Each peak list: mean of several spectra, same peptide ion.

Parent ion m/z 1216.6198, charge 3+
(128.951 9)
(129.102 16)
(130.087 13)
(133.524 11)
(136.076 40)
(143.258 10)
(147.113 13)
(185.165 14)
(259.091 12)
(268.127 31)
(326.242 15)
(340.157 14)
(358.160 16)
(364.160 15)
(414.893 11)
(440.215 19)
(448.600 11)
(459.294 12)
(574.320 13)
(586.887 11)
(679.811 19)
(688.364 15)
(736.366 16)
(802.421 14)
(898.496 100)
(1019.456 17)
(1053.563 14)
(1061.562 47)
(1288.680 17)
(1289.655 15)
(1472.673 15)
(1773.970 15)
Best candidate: EEVMLTC[+57.0215]RPGNALYVIN[+0.9840]PSTLVQYPLNDIAQK
Est. probability: 0.75
Other possibilities: EEVMLTC[+57.0215]RPGN[+0.9840]ALYVINPSTLVQYPLNDIAQK (0.15)
The peaks do not settle the modification site.
Protein's organism: Escherichia coli
Fragment ions, assuming the first: y8 at 898.496, y9 at 1061.562, immonium Y at 136.076, b12²⁺ at 679.811, internal PLND at 440.215, b8 at 1019.456, y11 at 1288.680, y1-H2O at 129.102, b3 at 358.160, b13²⁺ at 736.366, y6 at 688.364, b3-H2O at 340.157, y1 at 147.113, y5 at 574.320, y1-NH3 at 130.087, b2 at 259.091, y4 at 459.294

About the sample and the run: The origin of the sample is Escherichia coli. Fragmentation technique: HCD.